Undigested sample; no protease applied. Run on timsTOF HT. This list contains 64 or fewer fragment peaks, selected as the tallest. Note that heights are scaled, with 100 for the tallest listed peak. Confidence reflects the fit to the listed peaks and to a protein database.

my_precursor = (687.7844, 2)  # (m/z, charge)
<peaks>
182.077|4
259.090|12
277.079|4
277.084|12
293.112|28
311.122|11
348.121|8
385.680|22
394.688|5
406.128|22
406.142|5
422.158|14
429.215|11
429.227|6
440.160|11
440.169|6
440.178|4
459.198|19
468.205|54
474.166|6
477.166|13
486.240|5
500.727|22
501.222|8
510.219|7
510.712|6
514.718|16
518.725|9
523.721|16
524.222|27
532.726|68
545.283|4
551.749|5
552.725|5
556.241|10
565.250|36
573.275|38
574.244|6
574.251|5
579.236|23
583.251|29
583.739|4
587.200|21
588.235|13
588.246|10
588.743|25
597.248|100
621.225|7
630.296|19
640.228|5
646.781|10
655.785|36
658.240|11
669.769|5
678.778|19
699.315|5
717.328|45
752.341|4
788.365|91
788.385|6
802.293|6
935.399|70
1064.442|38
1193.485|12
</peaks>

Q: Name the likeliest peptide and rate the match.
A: RAGGSGSGSAM(ox)EEY (0.99)

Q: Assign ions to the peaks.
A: int(M(ox)E) = 277.084; y2-H2O = 293.112; y2 = 311.122; int(AM(ox)E) = 348.121; b10-H2O²⁺ = 385.680; b10²⁺ = 394.688; int(M(ox)EE) = 406.128; y3-H2O = 422.158; y3 = 440.169; b11-H2O²⁺ = 459.198; b11²⁺ = 468.205; int(AM(ox)EE) = 477.166; b6 = 486.240; b12-H2O²⁺ = 523.721; b12²⁺ = 532.726; a7 = 545.283; b7 = 573.275; y4 = 587.200; b13-H2O²⁺ = 588.246; b13²⁺ = 597.248; b8 = 630.296; y5-H2O = 640.228; precursor-CH4SO²⁺ = 655.785; y5 = 658.240; precursor-H2O²⁺ = 678.778; b9-H2O = 699.315; b9 = 717.328; b10 = 788.365; y7 = 802.293; b11 = 935.399; b12 = 1064.442; b13 = 1193.485

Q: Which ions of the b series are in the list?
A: b6, b7, b8, b9, b10, b11, b12 and b13.

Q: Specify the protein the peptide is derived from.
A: Seminal vesicle secretory protein 5 (Svs5, P30933), residues 43 to 56.